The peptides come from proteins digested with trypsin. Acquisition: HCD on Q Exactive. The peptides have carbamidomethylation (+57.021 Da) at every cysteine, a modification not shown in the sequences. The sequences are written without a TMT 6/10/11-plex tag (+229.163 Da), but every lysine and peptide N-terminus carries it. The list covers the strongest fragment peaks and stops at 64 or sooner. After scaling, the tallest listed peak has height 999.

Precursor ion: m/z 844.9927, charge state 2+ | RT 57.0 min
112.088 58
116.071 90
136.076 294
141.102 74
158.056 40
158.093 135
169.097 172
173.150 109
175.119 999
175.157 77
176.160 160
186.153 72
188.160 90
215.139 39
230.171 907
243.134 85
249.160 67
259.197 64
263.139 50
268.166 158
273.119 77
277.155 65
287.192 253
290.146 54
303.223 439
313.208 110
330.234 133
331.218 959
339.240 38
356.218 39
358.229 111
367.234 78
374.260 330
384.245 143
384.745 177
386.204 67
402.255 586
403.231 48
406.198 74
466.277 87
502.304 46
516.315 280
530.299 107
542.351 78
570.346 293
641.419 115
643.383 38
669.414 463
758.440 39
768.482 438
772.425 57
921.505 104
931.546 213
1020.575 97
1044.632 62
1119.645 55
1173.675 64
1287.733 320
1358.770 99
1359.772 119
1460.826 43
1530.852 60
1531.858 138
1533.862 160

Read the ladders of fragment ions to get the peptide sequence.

The precursor m/z of 844.9927 at charge 2+ translates to a neutral mass of 1687.971 Da.

y ions: C-terminus first, starting mass water plus a proton (19.018):
y1 175.119: +156.101 = R
y2 290.146: +115.027 = D
y3 403.231: +113.085 = L/I
y4 516.315: +113.084 = L/I
y6 758.440: +242.125 = tentatively E + L/I, order unknown
y7 921.505: +163.065 = Y
y8 1020.575: +99.070 = V
y9 1119.645: +99.070 = V
y11 1287.733: +168.088 = tentatively A + P, order unknown
y12 1358.770: +71.037 = A
The whole peptide (MH+) lies 330.21 above the last y ion, matching T with the terminal +229.16

Reading the b ions from the N-terminus, with a proton (1.007) as the start:
b1 331.218: +330.211 = T with the terminal +229.16
b2 402.255: +71.037 = A
b4 570.346: +168.091 = tentatively A + P, order unknown
b5 669.414: +99.068 = V
b6 768.482: +99.068 = V
b7 931.546: +163.064 = Y
b8 1044.632: +113.086 = L/I
b9 1173.675: +129.043 = E

Result: TA[gap 168.091]VVYLELLDR, incomplete where a mass is shown. Leu and Ile weigh the same, so both are written L.

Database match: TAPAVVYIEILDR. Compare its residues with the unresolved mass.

Gap 168.091 -> PA (168.090)
Calculated mass 1687.971 Da; observed 1687.971 Da.

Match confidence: 99%
Peak identities: 112.09 = immonium R-NH3; 136.08 = immonium Y; 141.10 = int(AP-CO); 158.09 = y1-NH3; 169.10 = int(AP); 175.12 = y1; 215.14 = int(IE-CO); 230.17 = tag ion; 243.13 = int(IE); 249.16 = int(YI-CO); 263.14 = int(VY); 268.17 = int(PAV); 273.12 = y2-NH3; 277.16 = int(YI); 290.15 = y2; 303.22 = a1; 331.22 = b1; 356.22 = int(IEI); 367.23 = int(PAVV); 374.26 = a2; 384.25 = b2-H2O; 386.20 = y3-NH3; 402.26 = b2; 403.23 = y3; 406.20 = int(YIE); 516.32 = y4; 530.30 = int(PAVVY); 542.35 = a4; 570.35 = b4; 641.42 = a5; 643.38 = int(PAVVYI); 669.41 = b5; 758.44 = y6; 768.48 = b6; 921.51 = y7; 931.55 = b7; 1020.58 = y8; 1044.63 = b8; 1119.65 = y9; 1173.68 = b9; 1287.73 = y11; 1358.77 = y12; 1359.77 = y12 isotope